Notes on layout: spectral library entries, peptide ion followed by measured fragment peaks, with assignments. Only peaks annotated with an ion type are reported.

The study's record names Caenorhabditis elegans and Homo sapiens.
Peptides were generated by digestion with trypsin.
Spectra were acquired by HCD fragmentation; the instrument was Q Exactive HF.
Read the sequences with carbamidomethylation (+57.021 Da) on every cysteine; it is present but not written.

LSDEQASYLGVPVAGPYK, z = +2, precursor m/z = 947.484
130.086, 8 "y1-NH3"
136.076, 22 "Imm-Y"
147.113, 11 "y1"
169.134, 7 "internal VP-CO"
173.128, 7 "a2"
197.128, 8 "internal VP"
201.123, 11 "b2"
226.119, 5 "internal AGP"
240.098, 9 "internal EQ-H2O"
245.076, 14 "internal DE"
258.109, 10 "internal EQ"
298.141, 7 "b3-H2O"
316.150, 8 "b3"
325.189, 8 "internal PVAG"
332.109, 11 "internal SDE"
373.133, 8 "internal DEQ"
407.229, 16 "y3"
445.192, 10 "b4"
460.168, 5 "internal SDEQ"
464.252, 34 "y4"
535.287, 34 "y5"
731.411, 100 "y7"
830.472, 7 "y8"
887.501, 40 "y9"
1000.587, 28 "y10"
1163.647, 17 "y11"
1250.673, 22 "y12"
1321.721, 13 "y13"
Reliability: 0.99

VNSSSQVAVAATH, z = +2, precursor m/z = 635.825
101.071, 22 "Imm-Q"
110.072, 89 "Imm-H"
156.077, 100 "y1"
197.092, 32 "b2-NH3"
214.119, 74 "b2"
239.113, 34 "y2-H2O"
257.125, 63 "y2"
328.160, 34 "y3"
399.200, 59 "y4"
498.262, 28 "y5"
569.306, 62 "y6"
668.371, 25 "y7"
883.457, 25 "y9"
970.494, 22 "y10"
1057.521, 21 "y11"
Reliability: 0.99

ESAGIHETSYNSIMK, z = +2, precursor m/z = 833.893
129.103, 76 "y1-H2O"
130.086, 54 "y1-NH3"
136.076, 32 "Imm-Y"
147.113, 85 "y1"
201.124, 46 "internal SI"
260.143, 19 "y2-H2O"
267.110, 30 "internal HE"
270.107, 20 "b3-H2O"
278.153, 100 "y2"
327.131, 25 "b4-H2O"
345.141, 33 "b4"
440.217, 18 "b5-H2O"
595.279, 22 "b6"
605.285, 37 "y10++"
629.777, 20 "b12-H2O++"
724.327, 24 "b7"
824.888, 33 "prec-H2O++"
943.461, 31 "y8"
1072.497, 48 "y9"
1189.503, 20 "b11"
1209.564, 42 "y10"
1258.537, 43 "b12-H2O"
1276.552, 36 "b12"
Reliability: 0.99

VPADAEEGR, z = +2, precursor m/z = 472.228
70.066, 100 "Imm-P"
72.082, 61 "Imm-V"
84.045, 8 "Imm-E-H2O"
102.055, 11 "Imm-E"
141.102, 44 "internal PA-CO"
158.092, 6 "y1-NH3"
169.097, 32 "internal PA"
169.134, 26 "a2"
175.120, 22 "y1"
197.129, 16 "b2"
232.140, 20 "y2"
284.124, 18 "internal PAD"
361.182, 10 "y3"
413.689, 6 "y8-H2O++"
422.694, 90 "y8++"
490.225, 11 "y4"
561.263, 37 "y5"
676.291, 56 "y6"
747.329, 66 "y7"
844.381, 19 "y8"
Reliability: 0.99

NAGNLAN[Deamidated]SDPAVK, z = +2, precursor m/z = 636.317
88.040, 10 "Imm-D"
129.102, 21 "y1-H2O"
130.086, 7 "y1-NH3"
147.113, 22 "y1"
158.093, 55 "a2"
169.061, 6 "b2-NH3"
169.098, 13 "internal PA"
172.072, 10 "internal GN"
186.088, 67 "b2"
226.083, 6 "b3-NH3"
243.109, 17 "b3"
246.182, 11 "y2"
268.166, 13 "internal PAV"
340.125, 12 "b4-NH3"
357.152, 15 "b4"
414.272, 100 "y4"
453.209, 9 "b5-NH3"
470.237, 10 "b5"
616.331, 13 "y6"
731.361, 23 "y7"
802.396, 37 "y8"
915.476, 10 "y9"
1086.546, 12 "y11"
Reliability: 0.99